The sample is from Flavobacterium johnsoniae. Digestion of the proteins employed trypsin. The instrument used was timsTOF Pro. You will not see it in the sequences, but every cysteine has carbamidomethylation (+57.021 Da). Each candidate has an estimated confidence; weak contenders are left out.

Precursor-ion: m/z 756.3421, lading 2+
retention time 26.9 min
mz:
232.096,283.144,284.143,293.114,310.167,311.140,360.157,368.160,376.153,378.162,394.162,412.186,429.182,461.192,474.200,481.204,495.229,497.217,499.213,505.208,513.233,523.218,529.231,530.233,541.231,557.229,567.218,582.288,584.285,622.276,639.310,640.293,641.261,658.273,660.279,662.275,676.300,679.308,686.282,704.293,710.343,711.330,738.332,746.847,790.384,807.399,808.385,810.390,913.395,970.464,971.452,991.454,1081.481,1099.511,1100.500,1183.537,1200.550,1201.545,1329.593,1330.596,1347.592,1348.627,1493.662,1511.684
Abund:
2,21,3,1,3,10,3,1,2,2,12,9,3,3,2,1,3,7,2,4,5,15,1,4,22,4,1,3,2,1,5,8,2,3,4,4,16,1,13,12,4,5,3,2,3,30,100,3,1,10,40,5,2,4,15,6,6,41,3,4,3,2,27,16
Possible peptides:
1. YFTEYPAGSGQ(deam)YK [uncertain]
Precursor neutral mass: 1510.670 Da
Interpreted peaks: 640.293: y6 | 711.330: y7 | 808.385: y8 | 971.452: y9 | 1100.500: y10 | 1201.545: y11 | 1348.627: y12 | 311.140: b2 | 412.186: b3 | 541.231: b4 | 704.293: b5 | 622.276: y6-H2O | 790.384: y8-H2O | 1183.537: y11-H2O | 1330.596: y12-H2O | 523.218: b4-H2O | 686.282: b5-H2O | 283.144: a2 | 513.233: a4 | 676.300: a5 | 293.114: internal EY | 376.153: internal TEY-H2O | 394.162: internal TEY | 499.213: internal PAGSGQ(deam)